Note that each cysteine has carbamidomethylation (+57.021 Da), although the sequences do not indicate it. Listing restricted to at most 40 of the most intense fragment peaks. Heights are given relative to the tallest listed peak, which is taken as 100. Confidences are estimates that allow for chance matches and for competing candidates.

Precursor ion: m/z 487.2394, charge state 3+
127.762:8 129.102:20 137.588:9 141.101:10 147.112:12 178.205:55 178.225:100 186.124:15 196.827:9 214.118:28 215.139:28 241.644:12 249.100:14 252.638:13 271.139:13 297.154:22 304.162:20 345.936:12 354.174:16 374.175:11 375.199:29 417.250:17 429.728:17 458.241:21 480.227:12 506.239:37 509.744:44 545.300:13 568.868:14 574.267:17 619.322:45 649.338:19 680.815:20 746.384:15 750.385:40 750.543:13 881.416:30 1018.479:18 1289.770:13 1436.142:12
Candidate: VNVEHMTEK[GG]MK (confidence 0.98)
Modified residues: a diglycine remnant of ubiquitin on K9; Molecular formula: C60H102N18O20S2; Monoisotopic mass: 1458.6959 Da; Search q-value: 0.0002; Source protein: ATP-dependent 6-phosphofructokinase, liver type (PFKL, P17858); Residues the ladder does not order: E8-M10
Assignments: 129.102: y1-H2O; 147.112: y1; 186.124: a2; 214.118: b2; 509.744: y7++; 574.267: y8++; 649.338: y4; 680.815: y10++; 750.385: y5; 881.416: y6; 1018.479: y7

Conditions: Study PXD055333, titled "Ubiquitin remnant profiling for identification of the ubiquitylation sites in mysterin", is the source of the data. Source organism: Homo sapiens. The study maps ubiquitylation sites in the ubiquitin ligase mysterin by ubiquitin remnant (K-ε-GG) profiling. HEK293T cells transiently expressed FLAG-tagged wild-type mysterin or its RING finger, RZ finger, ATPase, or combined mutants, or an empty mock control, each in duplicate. The sample: strain: HEK293T; material: cells; genotype: mysterin RING finger and RZ finger mutant (H4014N/H4509A) overexpression; extract: K-ε-GG ubiquitin remnant peptide enrichment. The sample was digested using trypsin. Note that the data were acquired on Orbitrap Fusion Lumos with HCD fragmentation.